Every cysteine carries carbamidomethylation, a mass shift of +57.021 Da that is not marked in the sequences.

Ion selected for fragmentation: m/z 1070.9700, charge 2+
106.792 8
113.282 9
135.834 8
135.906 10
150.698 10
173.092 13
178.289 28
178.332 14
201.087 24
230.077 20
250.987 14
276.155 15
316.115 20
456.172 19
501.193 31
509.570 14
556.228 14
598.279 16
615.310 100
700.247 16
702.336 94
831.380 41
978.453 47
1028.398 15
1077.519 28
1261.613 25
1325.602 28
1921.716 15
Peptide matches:
#1 AEDNADTVTM(+15.99)VFESPNQEK (99%)
Precursor mass error: -0.6 ppm
Bonds covered: 10 of 18
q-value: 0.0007
Precursor neutral mass: 2139.925 Da
Order not shown by the fragments: A1-E2, N4-A5, D6-V8, T9-M10, P15-Q17, E18-K19
Identified fragments:
| m/z | ion |
|---|---|
| 276.155 | y2 |
| 615.310 | y5 |
| 702.336 | y6 |
| 831.380 | y7 |
| 978.453 | y8 |
| 1077.519 | y9 |
| 1325.602 | y11 |
| 201.087 | b2 |
| 316.115 | b3 |
| 501.193 | b5 |
| 598.279 | y5-NH3 |
| 1261.613 | y11-CH4SO |
| 700.247 | b7-NH3 |
| 173.092 | a2 |
| 230.077 | DN internal |

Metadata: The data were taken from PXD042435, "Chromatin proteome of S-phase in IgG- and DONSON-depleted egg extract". This sample is of Xenopus laevis origin. The sample: material: egg extract replicating chromatin; fraction: band 09. Protease for the digest: trypsin. Measured on Orbitrap Fusion Lumos.